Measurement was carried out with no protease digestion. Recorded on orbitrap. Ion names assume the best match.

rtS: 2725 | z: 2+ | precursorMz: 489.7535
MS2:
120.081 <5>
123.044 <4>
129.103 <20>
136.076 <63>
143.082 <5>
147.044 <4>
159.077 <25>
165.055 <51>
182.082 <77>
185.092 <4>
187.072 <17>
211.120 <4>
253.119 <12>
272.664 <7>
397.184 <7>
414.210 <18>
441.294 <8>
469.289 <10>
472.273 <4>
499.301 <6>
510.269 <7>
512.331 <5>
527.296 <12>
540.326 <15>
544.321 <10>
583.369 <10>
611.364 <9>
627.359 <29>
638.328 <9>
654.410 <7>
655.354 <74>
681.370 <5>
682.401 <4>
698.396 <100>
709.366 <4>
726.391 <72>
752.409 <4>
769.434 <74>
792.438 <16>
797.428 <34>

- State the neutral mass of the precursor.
  The neutral mass is 977.492 Da, from (m/z − 1.00728) × 2.

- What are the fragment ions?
    136.076 immonium Y
  143.082 internal-AA
  159.077 a2
  182.082 y1
  187.072 b2
  253.119 y2
  397.184 b4-NH3
  414.210 b4
  469.289 internal-ARLQ
  499.301 a5
  510.269 b5-NH3
  527.296 b5
  627.359 a6
  638.328 b6-NH3
  655.354 b6
  698.396 a7
  709.366 b7-NH3
  726.391 b7
  769.434 a8
  792.438 y7
  797.428 b8

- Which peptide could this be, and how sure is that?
  DAARLQAAY
Chance of being right: 99%

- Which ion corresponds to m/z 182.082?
  m/z 182.082 is assigned as y1, that is, the last residue (Y), charge 1+.

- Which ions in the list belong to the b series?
  b2, b4, b5, b6, b7 and b8.

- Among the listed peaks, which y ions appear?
  y1, y2 and y7.